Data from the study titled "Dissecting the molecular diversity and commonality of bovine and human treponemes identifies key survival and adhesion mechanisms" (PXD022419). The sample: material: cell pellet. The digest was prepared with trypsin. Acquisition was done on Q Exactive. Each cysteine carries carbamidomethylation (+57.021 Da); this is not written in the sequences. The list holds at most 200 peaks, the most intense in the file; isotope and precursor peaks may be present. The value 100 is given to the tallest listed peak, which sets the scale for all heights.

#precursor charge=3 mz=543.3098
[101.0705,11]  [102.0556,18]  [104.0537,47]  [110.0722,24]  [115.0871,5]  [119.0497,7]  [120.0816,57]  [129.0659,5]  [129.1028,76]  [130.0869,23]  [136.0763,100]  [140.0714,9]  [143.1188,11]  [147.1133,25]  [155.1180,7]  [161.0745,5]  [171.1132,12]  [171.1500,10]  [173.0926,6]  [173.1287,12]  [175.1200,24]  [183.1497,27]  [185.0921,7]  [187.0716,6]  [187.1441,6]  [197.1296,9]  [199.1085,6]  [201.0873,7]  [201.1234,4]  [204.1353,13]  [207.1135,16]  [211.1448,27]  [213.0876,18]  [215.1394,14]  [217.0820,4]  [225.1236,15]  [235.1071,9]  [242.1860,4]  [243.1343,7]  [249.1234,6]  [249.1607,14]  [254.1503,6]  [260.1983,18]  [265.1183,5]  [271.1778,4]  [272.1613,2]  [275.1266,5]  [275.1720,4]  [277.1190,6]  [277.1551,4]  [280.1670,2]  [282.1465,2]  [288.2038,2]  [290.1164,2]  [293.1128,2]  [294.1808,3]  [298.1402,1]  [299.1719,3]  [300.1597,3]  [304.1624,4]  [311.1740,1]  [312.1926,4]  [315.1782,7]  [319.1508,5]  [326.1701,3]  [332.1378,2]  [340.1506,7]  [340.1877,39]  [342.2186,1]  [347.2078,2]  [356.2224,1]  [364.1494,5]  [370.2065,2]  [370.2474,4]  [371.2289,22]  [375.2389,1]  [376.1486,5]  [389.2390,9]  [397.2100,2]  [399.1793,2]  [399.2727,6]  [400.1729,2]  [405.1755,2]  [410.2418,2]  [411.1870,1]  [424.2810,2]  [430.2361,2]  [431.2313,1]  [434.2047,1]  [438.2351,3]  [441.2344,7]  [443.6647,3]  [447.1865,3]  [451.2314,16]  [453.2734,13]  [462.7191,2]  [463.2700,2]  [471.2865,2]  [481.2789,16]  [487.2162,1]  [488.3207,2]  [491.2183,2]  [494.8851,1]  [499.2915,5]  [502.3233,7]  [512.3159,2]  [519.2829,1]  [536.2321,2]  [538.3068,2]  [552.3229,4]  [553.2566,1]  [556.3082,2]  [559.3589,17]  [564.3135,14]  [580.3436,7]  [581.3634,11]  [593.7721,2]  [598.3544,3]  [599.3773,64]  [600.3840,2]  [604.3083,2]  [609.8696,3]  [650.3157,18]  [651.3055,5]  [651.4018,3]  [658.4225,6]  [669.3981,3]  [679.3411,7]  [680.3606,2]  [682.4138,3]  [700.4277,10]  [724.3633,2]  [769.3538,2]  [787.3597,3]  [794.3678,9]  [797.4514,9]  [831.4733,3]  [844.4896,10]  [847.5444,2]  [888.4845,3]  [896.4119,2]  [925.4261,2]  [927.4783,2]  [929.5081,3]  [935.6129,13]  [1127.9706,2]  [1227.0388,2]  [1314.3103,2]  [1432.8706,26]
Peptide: EGLKAVAAGMTPLELK
Certainty: 99%
Close rivals: none in contention
Modified residues: none | Molecular formula: C72H126N18O22S | Theoretical neutral mass: 1626.9015 Da | Matched intensity: 36% | Residues whose order the peaks leave open: E1-G2, K4-A5
Assignments: a(1)+ (102.0556), immonium M (104.0537), y(1)-H2O+ (129.1028), y(1)-NH3+ (130.0869), y(1)+ (147.1133), b(2)+ (187.0716), y(2)-H2O+ (242.1860), y(2)+ (260.1983), a(3)+ (272.1613), b(3)-H2O+ (282.1465), internal GMT (290.1164), internal TPL-H2O (294.1808), internal VAAG (299.1719), b(3)+ (300.1597), internal TPL (312.1926), internal PLE (340.1877), internal GLKA (370.2474), y(3)-H2O+ (371.2289), y(3)+ (389.2390), b(4)-H2O+ (410.2418), internal TPLE (441.2344), internal PLEL (453.2734), b(5)-H2O+ (481.2789), b(5)+ (499.2915), y(4)+ (502.3233), y(11)-H2O++ (556.3082), b(6)-H2O+ (580.3436), y(5)-H2O+ (581.3634), b(6)+ (598.3544), y(5)+ (599.3773), y(5)+ iso1 (600.3840), b(7)+ (669.3981), y(6)-H2O+ (682.4138), y(6)+ (700.4277), b(9)+ (797.4514), y(7)+ (831.4733), y(8)+ (888.4845)